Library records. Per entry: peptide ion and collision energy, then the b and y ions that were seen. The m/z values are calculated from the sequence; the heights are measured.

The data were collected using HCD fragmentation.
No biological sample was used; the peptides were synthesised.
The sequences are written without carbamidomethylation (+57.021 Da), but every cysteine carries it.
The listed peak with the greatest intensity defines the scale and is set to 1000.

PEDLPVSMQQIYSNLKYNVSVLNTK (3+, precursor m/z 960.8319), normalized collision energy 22
```text
1213.641/1000 (y21(2+))
455.214/771 (b4)
342.130/365 (b3)
227.103/176 (b2)
1115.580/154 (y19(2+))
1327.697/135 (y23(2+))
651.335/114 (b6)
1006.544/67 (y17(2+))
821.944/55 (y14(2+))
552.266/54 (b5)
1037.563/53 (y9)
1165.115/50 (y20(2+))
1270.183/49 (y22(2+))
475.287/44 (y4)
661.388/40 (y6)
1072.064/39 (y18(2+))
362.203/33 (y3)
740.412/32 (y13(2+))
869.407/30 (b8)
1238.609/28 (b11)
1125.525/27 (b10)
874.499/26 (y8)
738.367/25 (b7)
583.332/21 (y10(2+))
1392.218/20 (y24(2+))
997.466/19 (b9)
1003.998/18 (b17(2+))
248.160/16 (y2)
696.896/13 (y12(2+))
1110.554/12 (b19(2+))
1278.742/12 (y11)
1061.020/12 (b18(2+))
574.356/11 (y5)
147.113/9 (y1)
1642.880/9 (y14)
```

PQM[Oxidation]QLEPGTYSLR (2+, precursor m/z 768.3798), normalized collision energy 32
```text
793.420/1000 (y7)
226.119/479 (b2)
922.463/308 (y8)
175.119/238 (y1)
1035.547/188 (y9)
373.154/173 (b3)
501.213/163 (b4)
1163.605/128 (y10)
1310.641/123 (y11)
743.339/97 (b6)
614.297/67 (b5)
696.367/47 (y6)
288.203/41 (y2)
375.235/40 (y3)
397.214/31 (y7(2+))
538.298/30 (y4)
```

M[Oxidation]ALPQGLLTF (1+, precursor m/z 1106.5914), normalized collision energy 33
```text
775.435/1000 (y7)
332.164/548 (b3)
219.080/277 (b2)
727.381/260 (b7)
614.297/189 (b6)
840.465/98 (b8)
888.519/68 (y8)
267.134/61 (y2)
557.275/45 (b5)
678.382/23 (y6)
941.512/22 (b9)
380.218/16 (y3)
429.217/16 (b4)
```

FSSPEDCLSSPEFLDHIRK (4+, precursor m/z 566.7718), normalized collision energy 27
```text
664.852/1000 (y11(2+))
577.819/498 (y9(2+))
621.336/333 (y10(2+))
721.394/318 (y12(2+))
823.293/198 (b7)
385.549/124 (y9(3+))
648.316/82 (y16(3+))
801.409/79 (y13(2+))
663.262/68 (b6)
147.113/68 (y1)
235.108/65 (b2)
553.357/65 (y4)
529.293/56 (y8(2+))
677.326/48 (y17(3+))
```

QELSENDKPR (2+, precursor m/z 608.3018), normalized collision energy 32
```text
845.411/1000 (y7)
958.495/791 (y8)
400.267/571 (y3)
272.172/390 (y2)
629.337/359 (y5)
758.379/318 (y6)
258.108/303 (b2)
423.209/200 (y7(2+))
479.751/179 (y8(2+))
371.193/113 (b3)
1087.538/101 (y9)
515.294/100 (y4)
175.119/96 (y1)
379.693/47 (y6(2+))
544.273/43 (y9(2+))
```

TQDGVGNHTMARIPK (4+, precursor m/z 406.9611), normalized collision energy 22
```text
562.803/1000 (y10(2+))
465.910/848 (y13(3+))
230.114/284 (b2)
427.568/277 (y12(3+))
612.338/168 (y11(2+))
375.538/143 (y10(3+))
640.848/120 (y12(2+))
408.561/98 (y11(3+))
408.742/98 (y7(2+))
477.271/94 (y8(2+))
147.113/67 (y1)
244.166/56 (y2)
461.226/51 (b13(3+))
534.293/51 (y9(2+))
318.517/39 (y8(3+))
715.428/31 (y6)
698.362/24 (y13(2+))
816.476/23 (y7)
584.388/21 (y5)
358.218/19 (y6(2+))
345.140/18 (b3)
356.531/14 (y9(3+))
493.577/13 (b14(3+))
402.162/11 (b4)
```

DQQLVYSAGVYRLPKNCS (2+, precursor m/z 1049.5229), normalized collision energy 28
```text
485.235/1000 (b4)
372.151/938 (b3)
605.271/561 (y5)
584.304/495 (b5)
1351.679/443 (y12)
992.009/438 (y17(2+))
1193.609/405 (y10)
1514.742/405 (y13)
1037.520/334 (y8)
997.002/279 (b17(2+))
1264.647/264 (y11)
244.093/259 (b2)
916.986/255 (b16(2+))
874.456/219 (y7)
927.980/202 (y16(2+))
807.409/201 (y14(2+))
747.367/188 (b6)
718.355/180 (y6)
863.951/134 (y15(2+))
380.123/132 (y3)
757.875/124 (y13(2+))
1493.775/122 (b13)
1380.691/79 (b12)
962.458/75 (b9)
1613.810/69 (y14)
```

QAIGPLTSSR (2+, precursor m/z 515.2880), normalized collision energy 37
```text
717.389/1000 (y7)
830.473/549 (y8)
660.367/449 (y6)
450.231/371 (y4)
200.103/199 (b2)
563.315/185 (y5)
330.687/132 (y6(2+))
175.119/128 (y1)
349.183/110 (y3)
901.510/109 (y9)
313.187/107 (b3)
262.151/32 (y2)
359.198/19 (y7(2+))
370.208/6 (b4)
```

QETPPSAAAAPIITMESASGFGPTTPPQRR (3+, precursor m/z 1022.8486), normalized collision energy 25
```text
1023.525/1000 (y19(2+))
1354.695/152 (y27(2+))
1306.168/115 (y26(2+))
1072.052/112 (y20(2+))
258.108/105 (b2)
359.156/102 (b3)
1143.089/63 (y22(2+))
1214.126/58 (y24(2+))
1107.570/49 (y21(2+))
1257.642/35 (y25(2+))
175.119/24 (y1)
711.331/16 (b7)
```

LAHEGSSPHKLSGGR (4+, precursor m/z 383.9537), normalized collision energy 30
```text
489.278/1000 (y5)
426.246/883 (y8(2+))
617.373/840 (y6)
377.720/806 (y7(2+))
376.194/782 (y4)
450.229/763 (y13(3+))
473.908/625 (y14(3+))
606.310/622 (y12(2+))
284.500/440 (y8(3+))
541.789/436 (y11(2+))
289.162/328 (y3)
309.190/177 (y6(2+))
322.187/169 (b3)
451.230/133 (b4)
595.283/131 (b6)
508.251/110 (b5)
313.510/81 (y9(3+))
469.762/80 (y9(2+))
513.278/70 (y10(2+))
185.128/55 (b2)
175.119/50 (y1)
```

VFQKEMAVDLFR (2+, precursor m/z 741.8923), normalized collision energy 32
```text
980.487/1000 (y8)
851.444/692 (y7)
1108.582/658 (y9)
720.404/382 (y6)
435.271/339 (y3)
1236.641/222 (y10)
649.367/206 (y5)
247.144/194 (b2)
550.298/180 (y4)
554.795/163 (y9(2+))
692.358/153 (y11(2+))
175.119/146 (y1)
375.203/133 (b3)
632.340/129 (b5)
618.824/78 (y10(2+))
322.187/52 (y2)
834.418/38 (b7)
763.381/31 (b6)
1048.513/31 (b9)
1383.709/27 (y11)
503.298/22 (b4)
933.486/14 (b8)
```